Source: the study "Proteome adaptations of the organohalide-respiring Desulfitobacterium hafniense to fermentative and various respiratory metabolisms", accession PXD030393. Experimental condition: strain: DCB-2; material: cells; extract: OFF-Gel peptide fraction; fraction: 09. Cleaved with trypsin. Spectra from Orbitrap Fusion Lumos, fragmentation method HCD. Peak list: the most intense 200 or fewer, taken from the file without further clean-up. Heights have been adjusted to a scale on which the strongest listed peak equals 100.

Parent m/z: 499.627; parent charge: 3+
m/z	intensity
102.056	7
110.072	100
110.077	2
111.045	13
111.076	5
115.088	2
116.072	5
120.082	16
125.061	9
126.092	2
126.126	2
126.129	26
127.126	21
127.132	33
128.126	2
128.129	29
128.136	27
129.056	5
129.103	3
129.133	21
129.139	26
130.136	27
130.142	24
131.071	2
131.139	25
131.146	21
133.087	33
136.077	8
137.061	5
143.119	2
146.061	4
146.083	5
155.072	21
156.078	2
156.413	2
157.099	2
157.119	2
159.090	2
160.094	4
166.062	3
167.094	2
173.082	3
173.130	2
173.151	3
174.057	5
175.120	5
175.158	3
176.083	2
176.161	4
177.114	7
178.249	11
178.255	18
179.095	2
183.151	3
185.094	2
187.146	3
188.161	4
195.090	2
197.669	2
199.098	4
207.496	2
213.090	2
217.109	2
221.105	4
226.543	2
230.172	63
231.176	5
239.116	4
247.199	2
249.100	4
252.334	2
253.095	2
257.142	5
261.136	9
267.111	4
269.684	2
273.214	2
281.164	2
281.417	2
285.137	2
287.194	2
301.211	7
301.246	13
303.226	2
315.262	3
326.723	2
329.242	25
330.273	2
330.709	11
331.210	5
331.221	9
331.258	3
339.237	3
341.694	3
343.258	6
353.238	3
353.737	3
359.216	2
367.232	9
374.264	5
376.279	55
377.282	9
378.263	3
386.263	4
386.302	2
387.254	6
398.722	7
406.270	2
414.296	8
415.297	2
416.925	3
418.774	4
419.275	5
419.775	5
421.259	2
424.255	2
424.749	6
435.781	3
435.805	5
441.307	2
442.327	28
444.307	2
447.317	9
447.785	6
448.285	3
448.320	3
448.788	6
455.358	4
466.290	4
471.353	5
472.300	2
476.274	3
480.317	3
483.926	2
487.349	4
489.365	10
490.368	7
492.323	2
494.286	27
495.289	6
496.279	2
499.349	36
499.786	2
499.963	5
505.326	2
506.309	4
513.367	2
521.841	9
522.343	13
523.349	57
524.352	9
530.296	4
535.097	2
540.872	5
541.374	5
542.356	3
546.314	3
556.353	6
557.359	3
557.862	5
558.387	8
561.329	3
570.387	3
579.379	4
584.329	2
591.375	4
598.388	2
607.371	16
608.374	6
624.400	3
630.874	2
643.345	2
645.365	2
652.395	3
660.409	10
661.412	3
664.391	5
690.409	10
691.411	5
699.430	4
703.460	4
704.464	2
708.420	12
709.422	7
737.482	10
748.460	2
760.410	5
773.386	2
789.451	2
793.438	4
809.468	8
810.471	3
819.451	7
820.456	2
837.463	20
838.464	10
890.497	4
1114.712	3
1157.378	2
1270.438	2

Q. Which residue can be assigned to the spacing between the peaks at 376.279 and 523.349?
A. gap=147.070; residue=phenylalanine (F); residue mass=147.068

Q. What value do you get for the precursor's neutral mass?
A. Mass (neutral) 1495.859 Da, computed as (m/z − 1.00728) × 3.

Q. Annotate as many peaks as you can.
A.
y1 +K[+229.1629]: 376.28
y2 +F: 523.35
y3 +H: 660.41
y3++: 330.71
y4 +E: 789.45
y5 +T: 890.50
b1 +[+229.1629]-T: 331.22
b2 +Y: 494.29
b3 +L: 607.37
b4 +T: 708.42
b5 +E: 837.46
b2-H2O: 476.27
b4-H2O: 690.41
b5-H2O: 819.45
a1: 303.23
a2: 466.29
a3: 579.38
a5: 809.47
immonium E: 102.06
immonium H: 110.07
immonium F: 120.08
immonium Y: 136.08
tag ion: 230.17
reporter: 126.13
reporter: 126.13
reporter: 127.13
reporter: 127.13
reporter: 128.13
reporter: 128.13
reporter: 128.14
reporter: 129.13
reporter: 129.14
reporter: 130.14
reporter: 130.14
reporter: 131.14
reporter: 131.15
immonium H iso1: 111.08
tag ion iso1: 231.18
y3++ iso1: 331.21
y1 iso1: 377.28
b2 iso1: 495.29
y2 iso1: 524.35
b3 iso1: 608.37
y3 iso1: 661.41
b4-H2O iso1: 691.41
b4 iso1: 709.42
a5 iso1: 810.47
b5-H2O iso1: 820.46
b5 iso1: 838.46

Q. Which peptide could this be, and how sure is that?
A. [+229.1629]-TYLTEHFK[+229.1629] (prob. 99%)

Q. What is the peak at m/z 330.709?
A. It is y3++ at m/z 330.709: the last 3 residues (HFK), charge 2+.